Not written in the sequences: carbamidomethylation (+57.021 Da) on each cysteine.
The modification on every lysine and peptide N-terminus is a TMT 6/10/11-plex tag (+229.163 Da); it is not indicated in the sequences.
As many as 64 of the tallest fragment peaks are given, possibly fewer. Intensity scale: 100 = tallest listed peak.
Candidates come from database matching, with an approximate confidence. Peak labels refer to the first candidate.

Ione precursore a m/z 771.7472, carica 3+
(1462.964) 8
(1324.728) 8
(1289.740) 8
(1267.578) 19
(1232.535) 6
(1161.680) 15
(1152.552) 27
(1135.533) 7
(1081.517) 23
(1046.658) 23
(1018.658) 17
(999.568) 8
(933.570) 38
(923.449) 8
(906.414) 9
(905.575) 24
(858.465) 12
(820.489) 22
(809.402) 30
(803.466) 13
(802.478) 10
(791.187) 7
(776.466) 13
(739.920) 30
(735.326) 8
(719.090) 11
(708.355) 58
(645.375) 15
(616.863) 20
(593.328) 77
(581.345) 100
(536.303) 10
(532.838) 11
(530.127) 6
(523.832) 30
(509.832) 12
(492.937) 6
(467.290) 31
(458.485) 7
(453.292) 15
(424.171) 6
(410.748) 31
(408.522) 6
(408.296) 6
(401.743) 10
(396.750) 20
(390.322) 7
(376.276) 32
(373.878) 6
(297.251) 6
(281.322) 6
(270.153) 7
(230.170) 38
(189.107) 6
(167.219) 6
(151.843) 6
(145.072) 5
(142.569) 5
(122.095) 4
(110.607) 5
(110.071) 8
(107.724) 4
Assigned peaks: 376.276 y1 | 536.303 y2 | 593.328 y3 | 708.355 y4 | 809.402 y5 | 923.449 y6 | 1081.517 y8 | 1152.552 y9 | 1267.578 y10 | 820.489 b5 | 410.748 b5^2 | 933.570 b6 | 467.290 b6^2 | 1046.658 b7 | 523.832 b7^2 | 1161.680 b8 | 581.345 b8^2 | 616.863 b9^2 | 1289.740 b10 | 645.375 b10^2 | 906.414 y6-NH3 | 1135.533 y9-NH3 | 802.478 b5-H2O | 803.466 b5-NH3 | 401.743 b5-H2O^2 | 905.575 a6 | 1018.658 a7 | 230.170 intact tag
Leading candidate: RVYATILN[+0.9840]AGTNTDGCK, 99%
Mods: deamidation on N8
Formula: C93[13C]8H167N25[15N]2O32S
Matched intensity: 72%
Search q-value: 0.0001
Measured neutral mass: 2312.220 Da
Residues the ladder does not order: R1-T5

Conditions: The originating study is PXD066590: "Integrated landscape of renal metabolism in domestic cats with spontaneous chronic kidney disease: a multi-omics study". Source species: Felis catus. The sample: material: kidney medulla. Proteolysis was carried out with trypsin. What were the spectra measured on? Orbitrap Fusion Lumos.